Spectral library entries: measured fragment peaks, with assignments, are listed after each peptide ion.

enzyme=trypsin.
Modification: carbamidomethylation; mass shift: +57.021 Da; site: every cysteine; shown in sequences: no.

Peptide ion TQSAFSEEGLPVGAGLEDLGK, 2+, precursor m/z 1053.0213
(317.138) 13 b3
(317.212) 13 y3
(370.170) 38 b4-H2O
(388.179) 21 b4
(407.186) 11
(432.239) 39 y4
(507.249) 20 a5
(517.231) 16 b5-H2O
(535.245) 44 b5
(561.284) 24 y5
(586.246) 14
(604.270) 26 b6-H2O
(622.277) 29 b6
(674.361) 12 y6
(731.386) 64 y7
(733.305) 28 b7-H2O
(739.365) 22
(751.320) 30 b7
(802.429) 19 y8
(821.360) 19
(852.364) 11 a8
(859.449) 110 y9
(880.364) 87 b8
(919.368) 14 b9-H2O
(937.388) 24 b9
(1022.481) 13
(1032.457) 16 b10-H2O
(1033.460) 33 b10-NH3
(1050.470) 56 b10
(1055.572) 243 y11
(1226.679) 25
(1246.581) 12 b12
(1356.728) 12
(1875.936) 39 y19
(2088.026) 55
(2106.039) 999
Match probability: 99%

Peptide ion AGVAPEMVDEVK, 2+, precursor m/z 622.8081
(227.096) 16
(228.129) 138 b3
(271.173) 49 a4
(299.166) 33 b4
(358.134) 10
(375.220) 12 y3
(457.205) 13 PEMV internal
(465.222) 12
(490.246) 61 y4
(509.245) 106 y9^2
(514.282) 11
(534.823) 13
(558.780) 12 y10^2
(572.232) 52 PEMVD internal
(574.252) 13
(589.314) 38 y5
(603.208) 11
(618.385) 12
(656.296) 11 b7
(675.302) 12
(701.282) 67
(720.360) 102 y6
(731.469) 13
(773.359) 24
(800.356) 27
(831.393) 13 y7-H2O
(849.394) 103 y7
(871.382) 12
(928.447) 14 y8-H2O
(946.448) 999 y8
(1017.488) 118 y9
(1226.594) 55
(1244.716) 45
Match probability: 99%

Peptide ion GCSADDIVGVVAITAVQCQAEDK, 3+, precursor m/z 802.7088
(228.124) 106
(268.168) 197
(289.092) 97
(305.089) 185 b3
(328.200) 100
(376.131) 98 b4
(387.142) 92
(391.184) 112 y3
(393.204) 154
(416.209) 95
(456.273) 103
(462.216) 245 y4
(480.702) 92 y8-NH3^2
(487.712) 273
(491.143) 227
(513.306) 215
(524.320) 98
(528.240) 113
(537.242) 999
(541.332) 215
(572.759) 570
(586.284) 137
(588.159) 103
(590.277) 720 y5
(594.352) 103
(599.294) 170
(601.273) 97
(606.175) 121 b6
(622.393) 112
(623.292) 116 y11-NH3^2
(623.325) 92
(629.294) 224
(658.310) 103 y12-H2O^2
(670.827) 101
(671.827) 115
(688.303) 91
(691.267) 92 a7
(701.248) 239 b7-H2O
(706.340) 115
(706.844) 222
(719.267) 286 b7
(739.435) 98
(741.273) 125
(750.305) 926 y6
(761.399) 107
(773.322) 116
(818.330) 294 b8
(844.442) 155 y16^2
(856.455) 106
(861.338) 292 y7-NH3
(875.354) 461 b9
(878.362) 780 y7
(927.441) 130
(956.413) 112 b10-H2O
(957.404) 115
(974.424) 500 b10
(977.429) 984 y8
(977.443) 319
(1048.469) 273 y9
(1144.540) 148 b12
(1149.506) 579
(1149.512) 170 y10
(1262.596) 279 y11
(1529.766) 204
Match probability: 99%